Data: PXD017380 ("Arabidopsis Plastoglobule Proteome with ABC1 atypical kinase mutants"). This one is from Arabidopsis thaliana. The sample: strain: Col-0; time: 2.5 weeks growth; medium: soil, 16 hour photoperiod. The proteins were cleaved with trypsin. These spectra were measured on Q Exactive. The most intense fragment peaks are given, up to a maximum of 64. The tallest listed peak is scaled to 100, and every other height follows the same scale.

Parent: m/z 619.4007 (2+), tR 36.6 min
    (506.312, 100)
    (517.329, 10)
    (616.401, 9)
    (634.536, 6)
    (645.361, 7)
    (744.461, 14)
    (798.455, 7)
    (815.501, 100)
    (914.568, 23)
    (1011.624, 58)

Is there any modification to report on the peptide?
No reportable modification.

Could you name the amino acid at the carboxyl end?
Lysine (K)

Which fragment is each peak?
517.329 is y5 | 616.401 is y6 | 744.461 is y7 | 815.501 is y8 | 914.568 is y9 | 1011.624 is y10 | 506.312 is y10 2+

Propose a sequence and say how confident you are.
{"LIPVAQVASVIK": "confident"}